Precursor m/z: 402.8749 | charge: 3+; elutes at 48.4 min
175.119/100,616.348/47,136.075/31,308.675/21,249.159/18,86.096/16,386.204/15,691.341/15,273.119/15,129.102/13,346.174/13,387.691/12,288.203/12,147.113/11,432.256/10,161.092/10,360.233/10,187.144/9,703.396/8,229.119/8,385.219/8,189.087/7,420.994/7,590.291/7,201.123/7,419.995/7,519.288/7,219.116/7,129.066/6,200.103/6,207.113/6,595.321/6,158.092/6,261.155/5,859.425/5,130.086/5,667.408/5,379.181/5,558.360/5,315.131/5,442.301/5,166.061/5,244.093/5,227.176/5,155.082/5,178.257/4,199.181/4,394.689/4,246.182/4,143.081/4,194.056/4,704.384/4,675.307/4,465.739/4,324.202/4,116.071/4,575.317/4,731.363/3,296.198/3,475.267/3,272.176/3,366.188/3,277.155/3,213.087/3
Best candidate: LYAGADPDTKR
Confidence in the match: confident
Mods: none
Molecular formula: C52H83N15O18
Calculated mass: 1205.6041 Da
Precursor error: -1.0 ppm
Precursor neutral mass: 1205.603 Da
Stretches of unproven order: L1-Y2, G4-A5, D8-K10
Fragment ions:
175.119/100 <y1>,616.348/47 <y5>,136.075/31 <imm Y>,308.675/21 <y5^2+>,249.159/18 <a2>,86.096/16 <imm L/I>,386.204/15 <unassigned>,691.341/15 <unassigned>,273.119/15 <unassigned>,129.102/13 <unassigned>,346.174/13 <unassigned>,387.691/12 <unassigned>,288.203/12 <unassigned>,147.113/11 <unassigned>,432.256/10 <unassigned>,161.092/10 <unassigned>,360.233/10 <unassigned>,187.144/9 <unassigned>,703.396/8 <unassigned>,229.119/8 <unassigned>,385.219/8 <unassigned>,189.087/7 <unassigned>,420.994/7 <unassigned>,590.291/7 <unassigned>,201.123/7 <unassigned>,419.995/7 <unassigned>,519.288/7 <y4>,219.116/7 <unassigned>,129.066/6 <AG internal>,200.103/6 <AGA internal>,207.113/6 <unassigned>,595.321/6 <unassigned>,158.092/6 <y1-NH3>,261.155/5 <unassigned>,859.425/5 <y8>,130.086/5 <unassigned>,667.408/5 <unassigned>,379.181/5 <unassigned>,558.360/5 <unassigned>,315.131/5 <AGAD internal>,442.301/5 <unassigned>,166.061/5 <unassigned>,244.093/5 <GAD internal>,227.176/5 <unassigned>,155.082/5 <unassigned>,178.257/4 <unassigned>,199.181/4 <unassigned>,394.689/4 <unassigned>,246.182/4 <unassigned>,143.081/4 <unassigned>,194.056/4 <unassigned>,704.384/4 <unassigned>,675.307/4 <unassigned>,465.739/4 <y9^2+>,324.202/4 <unassigned>,116.071/4 <unassigned>,575.317/4 <unassigned>,731.363/3 <y6>,296.198/3 <unassigned>,475.267/3 <unassigned>,272.176/3 <unassigned>,366.188/3 <y6^2+>,277.155/3 <b2>,213.087/3 <DP internal>

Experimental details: Experimental condition: organism: Saccharomyces cerevisiae. The digesting enzyme was trypsin. Fragmentation type: HCD.